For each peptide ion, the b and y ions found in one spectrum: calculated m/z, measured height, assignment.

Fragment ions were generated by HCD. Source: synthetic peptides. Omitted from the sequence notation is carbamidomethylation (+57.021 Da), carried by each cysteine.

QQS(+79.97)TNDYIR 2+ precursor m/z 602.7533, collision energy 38
mz 175.119 abund 100 [y_1]
mz 257.124 abund 7 [b_2]
mz 288.203 abund 40 [y_2]
mz 451.266 abund 86 [y_3]
mz 566.293 abund 53 [y_4]
mz 680.336 abund 71 [y_5]
mz 781.384 abund 34 [y_6]
mz 948.382 abund 5 [y_7]

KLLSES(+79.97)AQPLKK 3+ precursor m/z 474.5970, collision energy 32
mz 147.113 abund 15 [y_1]
mz 242.186 abund 11 [b_2]
mz 243.176 abund 22 [y_4(2+)]
mz 275.208 abund 25 [y_2]
mz 355.270 abund 9 [b_3]
mz 388.292 abund 9 [y_3]
mz 485.345 abund 100 [y_4]
mz 534.260 abund 1 [y_9(2+)]
mz 571.345 abund 5 [b_5]
mz 613.403 abund 4 [y_5]
mz 684.440 abund 4 [y_6]
mz 937.439 abund 1 [b_8]

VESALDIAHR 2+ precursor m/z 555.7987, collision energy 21
mz 175.119 abund 12 [y_1]
mz 229.118 abund 64 [b_2]
mz 312.178 abund 13 [y_2]
mz 316.150 abund 14 [b_3]
mz 383.215 abund 20 [y_3]
mz 387.187 abund 12 [b_4]
mz 398.227 abund 5 [y_7(2+)]
mz 441.743 abund 92 [y_8(2+)]
mz 496.299 abund 23 [y_4]
mz 500.271 abund 11 [b_5]
mz 506.265 abund 27 [y_9(2+)]
mz 611.326 abund 50 [y_5]
mz 615.298 abund 13 [b_6]
mz 724.410 abund 30 [y_6]
mz 728.383 abund 8 [b_7]
mz 795.447 abund 15 [y_7]
mz 799.420 abund 6 [b_8]
mz 882.479 abund 100 [y_8]
mz 936.479 abund 8 [b_9]
mz 1011.522 abund 4 [y_9]

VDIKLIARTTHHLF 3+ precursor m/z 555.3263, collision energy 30
mz 166.086 abund 8 [y_1]
mz 215.103 abund 58 [b_2]
mz 279.170 abund 22 [y_2]
mz 328.187 abund 16 [b_3]
mz 416.229 abund 17 [y_3]
mz 456.282 abund 3 [b_4]
mz 548.307 abund 15 [y_9(2+)]
mz 553.288 abund 4 [y_4]
mz 604.849 abund 52 [y_10(2+)]
mz 624.875 abund 90 [b_11(2+)]
mz 668.896 abund 100 [y_11(2+)]
mz 693.404 abund 64 [b_12(2+)]
mz 725.438 abund 73 [y_12(2+)]
mz 782.952 abund 75 [y_13(2+)]
mz 1111.683 abund 3 [b_10]
mz 1208.690 abund 3 [y_10]
mz 1248.742 abund 4 [b_11]

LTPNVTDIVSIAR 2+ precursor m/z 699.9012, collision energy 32
mz 175.119 abund 8 [y_1]
mz 215.139 abund 15 [b_2]
mz 246.156 abund 6 [y_2]
mz 359.240 abund 4 [y_3]
mz 446.272 abund 23 [y_4]
mz 525.303 abund 2 [b_5]
mz 545.341 abund 32 [y_5]
mz 592.835 abund 100 [y_11(2+)]
mz 643.359 abund 8 [y_12(2+)]
mz 658.425 abund 30 [y_6]
mz 773.452 abund 40 [y_7]
mz 874.499 abund 100 [y_8]
mz 973.568 abund 45 [y_9]
mz 1087.611 abund 29 [y_10]
mz 1184.663 abund 37 [y_11]

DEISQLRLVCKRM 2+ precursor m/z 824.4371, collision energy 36
mz 150.058 abund 15 [y_1]
mz 245.077 abund 77 [b_2]
mz 306.159 abund 8 [y_2]
mz 358.161 abund 23 [b_3]
mz 594.285 abund 15 [y_4]
mz 645.860 abund 8 [y_10(2+)]
mz 693.353 abund 8 [y_5]
mz 702.402 abund 54 [y_11(2+)]
mz 749.912 abund 38 [b_12(2+)]
mz 766.924 abund 100 [y_12(2+)]
mz 806.438 abund 23 [y_6]
mz 1054.589 abund 8 [b_9]

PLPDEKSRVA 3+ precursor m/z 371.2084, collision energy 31
mz 189.123 abund 6 [y_2]
mz 211.144 abund 28 [b_2]
mz 280.679 abund 6 [y_5(2+)]
mz 345.201 abund 5 [y_6(2+)]
mz 402.714 abund 14 [y_7(2+)]
mz 432.257 abund 100 [y_4]
mz 451.241 abund 62 [y_8(2+)]
mz 507.783 abund 6 [y_9(2+)]
mz 560.352 abund 38 [y_5]
mz 689.394 abund 48 [y_6]
mz 804.421 abund 73 [y_7]
mz 901.474 abund 11 [y_8]

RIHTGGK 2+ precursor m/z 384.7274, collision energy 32
mz 147.113 abund 92 [y_1]
mz 204.134 abund 89 [y_2]
mz 254.653 abund 20 [b_4(2+)]
mz 261.156 abund 94 [y_3]
mz 270.192 abund 26 [b_2]
mz 311.675 abund 39 [b_6(2+)]
mz 362.203 abund 47 [y_4]
mz 407.251 abund 98 [b_3]
mz 499.262 abund 16 [y_5]
mz 508.299 abund 6 [b_4]
mz 565.320 abund 39 [b_5]
mz 612.346 abund 7 [y_6]
mz 622.342 abund 100 [b_6]

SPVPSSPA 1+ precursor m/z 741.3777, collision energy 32
mz 185.092 abund 26 [b_2]
mz 187.108 abund 52 [y_2]
mz 274.140 abund 36 [y_3]
mz 284.160 abund 21 [b_3]
mz 361.172 abund 4 [y_4]
mz 381.213 abund 3 [b_4]
mz 458.225 abund 100 [y_5]
mz 468.245 abund 5 [b_5]
mz 555.277 abund 12 [b_6]
mz 557.293 abund 5 [y_6]

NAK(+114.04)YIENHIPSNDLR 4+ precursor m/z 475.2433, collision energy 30
mz 175.119 abund 14 [y_1]
mz 186.087 abund 13 [b_2]
mz 202.119 abund 1 [y_3(2+)]
mz 214.616 abund 2 [b_3(2+)]
mz 288.203 abund 58 [y_2]
mz 351.182 abund 12 [y_6(2+)]
mz 403.230 abund 15 [y_3]
mz 428.225 abund 15 [b_3]
mz 517.273 abund 15 [y_4]
mz 533.275 abund 6 [y_9(2+)]
mz 542.762 abund 9 [b_8(2+)]
mz 591.289 abund 11 [b_4]
mz 597.797 abund 9 [y_10(2+)]
mz 599.304 abund 6 [b_9(2+)]
mz 604.305 abund 11 [y_5]
mz 654.339 abund 8 [y_11(2+)]
mz 701.358 abund 100 [y_6]
mz 704.373 abund 4 [b_5]
mz 735.870 abund 6 [y_12(2+)]
mz 814.442 abund 8 [y_7]
mz 951.501 abund 3 [y_8]

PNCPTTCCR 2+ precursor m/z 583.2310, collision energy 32
mz 175.119 abund 3 [y_1]
mz 212.103 abund 44 [b_2]
mz 335.150 abund 4 [y_2]
mz 372.134 abund 31 [b_3]
mz 397.668 abund 9 [y_6(2+)]
mz 477.683 abund 13 [y_7(2+)]
mz 495.180 abund 7 [y_3]
mz 534.705 abund 1 [y_8(2+)]
mz 596.228 abund 11 [y_4]
mz 697.276 abund 13 [y_5]
mz 794.328 abund 100 [y_6]
mz 954.359 abund 39 [y_7]
mz 1068.402 abund 20 [y_8]

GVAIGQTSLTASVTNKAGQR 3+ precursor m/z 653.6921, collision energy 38
mz 157.097 abund 87 [b_2]
mz 175.119 abund 14 [y_1]
mz 228.134 abund 100 [b_3]
mz 303.178 abund 3 [y_2]
mz 337.191 abund 1 [y_6(2+)]
mz 341.218 abund 3 [b_4]
mz 360.199 abund 18 [y_3]
mz 387.714 abund 5 [y_7(2+)]
mz 431.236 abund 26 [y_4]
mz 437.249 abund 2 [y_8(2+)]
mz 480.765 abund 8 [y_9(2+)]
mz 516.283 abund 8 [y_10(2+)]
mz 559.331 abund 13 [y_5]
mz 566.807 abund 22 [y_11(2+)]
mz 623.349 abund 10 [y_12(2+)]
mz 666.865 abund 12 [y_13(2+)]
mz 673.374 abund 21 [y_6]
mz 717.389 abund 16 [y_14(2+)]
mz 774.422 abund 60 [y_7]
mz 781.418 abund 2 [y_15(2+)]
mz 809.929 abund 12 [y_16(2+)]
mz 866.471 abund 1 [y_17(2+)]
mz 873.490 abund 28 [y_8]
mz 960.522 abund 77 [y_9]
mz 1031.559 abund 69 [y_10]
mz 1132.607 abund 81 [y_11]
mz 1245.691 abund 19 [y_12]
mz 1332.723 abund 19 [y_13]
mz 1433.771 abund 11 [y_14]